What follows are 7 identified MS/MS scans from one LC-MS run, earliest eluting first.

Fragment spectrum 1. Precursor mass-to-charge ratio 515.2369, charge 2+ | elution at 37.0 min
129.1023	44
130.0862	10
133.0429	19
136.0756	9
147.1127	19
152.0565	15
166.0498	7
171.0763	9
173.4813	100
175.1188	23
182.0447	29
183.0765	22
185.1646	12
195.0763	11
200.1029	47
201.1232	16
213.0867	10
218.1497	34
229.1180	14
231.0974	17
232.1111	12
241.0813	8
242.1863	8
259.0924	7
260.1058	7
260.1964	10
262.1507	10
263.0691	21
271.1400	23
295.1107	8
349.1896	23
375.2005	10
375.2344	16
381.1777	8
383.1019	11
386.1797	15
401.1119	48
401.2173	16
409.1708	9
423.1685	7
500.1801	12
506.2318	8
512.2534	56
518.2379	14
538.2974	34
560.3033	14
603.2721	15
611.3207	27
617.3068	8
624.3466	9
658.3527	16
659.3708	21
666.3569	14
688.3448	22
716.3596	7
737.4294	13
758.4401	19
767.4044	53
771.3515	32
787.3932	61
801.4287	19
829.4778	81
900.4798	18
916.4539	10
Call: DM(+15.99)TQYLSR
How sure: 90%
Mods: oxidation on M2
Measured neutral mass: 1028.459 Da
Residues whose order the peaks leave open: D1-M2
Identified fragments: 136.08: immonium Y, 175.12: y1, 262.15: y2, 263.07: b2, 375.20: y6-H2O^2+, 375.23: y3, 506.23: prec-H2O^2+, 538.30: y4, 666.36: y5, 767.40: y6
Another precursor seems to contribute: AQAVVNGEIK/2 at m/z 514.79, with 147.11: y1, 200.10: b2, 260.20: y2, 271.14: b3, 560.30: y5, 659.37: y6, 758.44: y7, 829.48: y8

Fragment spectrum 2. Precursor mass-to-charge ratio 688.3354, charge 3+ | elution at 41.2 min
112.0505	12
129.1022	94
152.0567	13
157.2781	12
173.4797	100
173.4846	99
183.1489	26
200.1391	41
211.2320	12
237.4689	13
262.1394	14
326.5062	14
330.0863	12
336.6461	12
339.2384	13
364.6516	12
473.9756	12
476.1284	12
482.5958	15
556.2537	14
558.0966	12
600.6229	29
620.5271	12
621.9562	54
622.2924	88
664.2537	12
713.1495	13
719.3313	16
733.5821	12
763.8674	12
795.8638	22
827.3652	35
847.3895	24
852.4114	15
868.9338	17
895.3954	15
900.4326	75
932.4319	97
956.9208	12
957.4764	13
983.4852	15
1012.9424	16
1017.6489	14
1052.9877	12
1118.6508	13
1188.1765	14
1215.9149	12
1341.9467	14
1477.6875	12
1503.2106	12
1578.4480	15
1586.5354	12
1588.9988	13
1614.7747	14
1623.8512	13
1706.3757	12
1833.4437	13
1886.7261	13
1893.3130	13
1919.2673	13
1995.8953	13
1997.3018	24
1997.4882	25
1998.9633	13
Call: AKPIGVM(+15.99)QM(+15.99)LDQGERDDK
How sure: 90%
Mods: oxidation on M7 and oxidation on M9
Measured neutral mass: 2061.984 Da
Residues whose order the peaks leave open: A1-K2, P3-I4, G5-D11, G13-D16, D17-K18
Identified fragments: 129.10: y1-H2O, 200.14: b2, 262.14: y2, 621.96: y16^3+, 622.29: y16^3+ isotope, 719.33: y6, 827.37: y14^2+, 847.39: y7, 900.43: y16-CH4SO^2+, 932.43: y16^2+

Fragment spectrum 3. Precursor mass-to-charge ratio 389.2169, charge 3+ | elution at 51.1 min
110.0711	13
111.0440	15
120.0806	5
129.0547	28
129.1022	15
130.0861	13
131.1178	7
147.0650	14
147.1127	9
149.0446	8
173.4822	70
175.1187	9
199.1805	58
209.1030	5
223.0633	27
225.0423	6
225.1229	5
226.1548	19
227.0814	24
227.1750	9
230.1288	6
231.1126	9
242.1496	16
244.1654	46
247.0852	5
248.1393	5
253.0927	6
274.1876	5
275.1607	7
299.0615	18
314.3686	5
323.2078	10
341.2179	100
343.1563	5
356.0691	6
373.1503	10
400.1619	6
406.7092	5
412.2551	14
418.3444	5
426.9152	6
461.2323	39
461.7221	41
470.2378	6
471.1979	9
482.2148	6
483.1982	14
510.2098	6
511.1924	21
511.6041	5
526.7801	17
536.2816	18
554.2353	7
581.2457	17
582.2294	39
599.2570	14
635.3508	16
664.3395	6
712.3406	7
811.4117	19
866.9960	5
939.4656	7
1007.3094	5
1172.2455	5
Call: IIQFDHAPPK
How sure: 99%
Mods: none
Measured neutral mass: 1164.629 Da
Residues whose order the peaks leave open: none
Identified fragments: 110.07: immonium H, 120.08: immonium F, 129.10: y1-H2O, 130.09: y1-NH3, 147.11: y1, 199.18: a2, 209.10: int. HA, 226.15: y2-H2O, 227.18: b2, 242.15: int. IQ, 244.17: y2, 253.09: int. DH, 275.16: y5^2+, 323.21: y3-H2O, 341.22: y3, 400.16: int. FDH, 412.26: y4, 461.23: y8-H2O^2+, 461.72: y8-NH3^2+, 470.24: y8^2+, 471.20: int. FDHA, 526.78: y9^2+, 664.34: y6, 811.41: y7, 939.47: y8

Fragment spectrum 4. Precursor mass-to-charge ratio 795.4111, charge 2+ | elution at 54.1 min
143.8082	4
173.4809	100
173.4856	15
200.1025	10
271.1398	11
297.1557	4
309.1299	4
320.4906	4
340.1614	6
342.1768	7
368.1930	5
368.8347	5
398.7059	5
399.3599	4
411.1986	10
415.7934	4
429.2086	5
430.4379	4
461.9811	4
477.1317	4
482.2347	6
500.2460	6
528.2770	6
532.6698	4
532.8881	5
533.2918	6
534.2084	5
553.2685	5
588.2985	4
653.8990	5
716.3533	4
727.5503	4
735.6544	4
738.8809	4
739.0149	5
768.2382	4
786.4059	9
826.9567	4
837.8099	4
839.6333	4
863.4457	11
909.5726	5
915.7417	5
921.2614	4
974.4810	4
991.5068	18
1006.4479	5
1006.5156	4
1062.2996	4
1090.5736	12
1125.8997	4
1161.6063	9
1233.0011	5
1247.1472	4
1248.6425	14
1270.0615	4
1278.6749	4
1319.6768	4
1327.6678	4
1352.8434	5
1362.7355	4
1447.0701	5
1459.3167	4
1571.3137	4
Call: AGAAASAVQSTAASAVEK
How sure: 90%
Mods: none
Measured neutral mass: 1588.808 Da
Residues whose order the peaks leave open: A1-A3, S10-A13, S14-K18
Identified fragments: 200.10: b3, 271.14: b4, 342.18: b5, 411.20: b6-H2O, 429.21: b6, 482.23: b7-H2O, 500.25: b7, 533.29: y5, 786.41: prec-H2O^2+, 863.45: y9, 974.48: y10-NH3, 991.51: y10, 1090.57: y11, 1161.61: y12, 1248.64: y13, 1319.68: y14

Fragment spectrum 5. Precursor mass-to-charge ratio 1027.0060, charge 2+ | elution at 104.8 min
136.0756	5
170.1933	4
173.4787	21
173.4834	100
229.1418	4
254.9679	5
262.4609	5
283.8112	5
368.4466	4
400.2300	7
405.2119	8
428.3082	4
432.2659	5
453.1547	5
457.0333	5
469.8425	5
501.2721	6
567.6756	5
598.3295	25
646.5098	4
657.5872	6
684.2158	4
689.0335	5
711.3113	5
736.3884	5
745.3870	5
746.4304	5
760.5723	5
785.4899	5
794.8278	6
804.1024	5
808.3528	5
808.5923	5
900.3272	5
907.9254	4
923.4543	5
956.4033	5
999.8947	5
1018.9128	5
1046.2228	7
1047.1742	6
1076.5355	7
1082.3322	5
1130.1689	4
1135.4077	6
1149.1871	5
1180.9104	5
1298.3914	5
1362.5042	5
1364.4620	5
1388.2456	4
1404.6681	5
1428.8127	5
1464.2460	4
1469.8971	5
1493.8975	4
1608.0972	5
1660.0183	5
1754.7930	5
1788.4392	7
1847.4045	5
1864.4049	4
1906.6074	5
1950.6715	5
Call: IYQLMDNVDSYIPTPQR
How sure: 90%
Mods: none
Measured neutral mass: 2051.997 Da
Residues whose order the peaks leave open: I1-Q3, L4-M5, D6-V8, D9-I12, P15-R17
Identified fragments: 136.08: immonium Y, 400.23: y3, 405.21: b3, 501.27: y4, 598.33: y5, 1076.54: y9, 1404.67: y12

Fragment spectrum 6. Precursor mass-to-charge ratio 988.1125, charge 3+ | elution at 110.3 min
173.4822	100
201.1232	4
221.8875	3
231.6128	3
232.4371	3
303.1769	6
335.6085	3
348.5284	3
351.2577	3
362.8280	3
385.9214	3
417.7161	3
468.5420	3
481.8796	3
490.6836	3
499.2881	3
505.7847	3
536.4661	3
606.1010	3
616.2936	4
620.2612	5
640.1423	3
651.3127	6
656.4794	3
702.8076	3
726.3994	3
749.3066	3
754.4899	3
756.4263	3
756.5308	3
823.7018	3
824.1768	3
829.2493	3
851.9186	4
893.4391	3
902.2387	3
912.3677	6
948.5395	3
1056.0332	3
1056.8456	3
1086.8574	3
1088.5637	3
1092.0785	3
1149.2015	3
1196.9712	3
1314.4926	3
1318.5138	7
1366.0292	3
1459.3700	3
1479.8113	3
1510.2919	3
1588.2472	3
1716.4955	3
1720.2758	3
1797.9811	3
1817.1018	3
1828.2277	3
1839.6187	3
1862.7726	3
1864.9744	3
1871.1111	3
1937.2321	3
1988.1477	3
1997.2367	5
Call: SIIGQNC(+57.02)TIQDALVMGADYYESDDQR
How sure: 90%
Mods: carbamidomethylation on C7
Measured neutral mass: 2961.316 Da
Residues whose order the peaks leave open: S1-I2, I3-Q5, N6-M15, G16-Y19, S22-D24, Q25-R26
Identified fragments: 201.12: b2, 303.18: y2, 499.29: b5, 620.26: y5, 749.31: y6, 912.37: y7, 1318.51: y11

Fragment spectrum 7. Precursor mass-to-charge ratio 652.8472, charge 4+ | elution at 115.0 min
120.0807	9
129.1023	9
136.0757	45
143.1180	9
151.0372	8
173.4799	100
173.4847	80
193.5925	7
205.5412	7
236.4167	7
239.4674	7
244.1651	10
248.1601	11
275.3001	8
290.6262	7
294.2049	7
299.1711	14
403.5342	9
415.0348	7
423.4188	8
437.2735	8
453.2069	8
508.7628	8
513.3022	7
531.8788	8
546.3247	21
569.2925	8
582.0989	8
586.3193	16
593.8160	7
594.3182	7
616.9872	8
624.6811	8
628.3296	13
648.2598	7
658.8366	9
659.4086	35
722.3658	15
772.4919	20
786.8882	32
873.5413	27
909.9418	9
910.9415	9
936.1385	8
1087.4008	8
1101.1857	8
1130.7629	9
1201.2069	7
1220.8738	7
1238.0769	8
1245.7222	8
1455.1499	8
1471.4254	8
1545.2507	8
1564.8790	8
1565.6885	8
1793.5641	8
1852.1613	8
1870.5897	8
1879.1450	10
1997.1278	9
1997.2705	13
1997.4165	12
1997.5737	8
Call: AKKEEPWFGIEQEYTLLNAITK
How sure: 90%
Mods: none
Measured neutral mass: 2607.360 Da
Residues whose order the peaks leave open: A1-E5, P6-F8, G9-I10, E11-Q12, N18-I20, T21-K22
Identified fragments: 120.08: immonium F, 129.10: y1-H2O, 136.08: immonium Y, 248.16: y2, 299.17: int. LNA, 437.27: y8^2+, 508.76: b8^2+, 546.32: y5, 569.29: b5-NH3, 586.32: b5, 593.82: b10^2+, 594.32: b10^2+ isotope, 659.41: y6, 722.37: b12^2+, 772.49: y7, 786.89: b13^2+, 873.54: y8, 909.94: b15-H2O^2+

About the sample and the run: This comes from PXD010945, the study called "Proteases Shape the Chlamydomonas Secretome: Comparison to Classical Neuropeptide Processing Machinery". The sample was taken from Chlamydomonas reinhardtii. Sample details: material: soluble secretome of mating gametes; extract: SDS-PAGE gel slice, tryptic digest. Digestion: trypsin. Instrument: Orbitrap Fusion, HCD.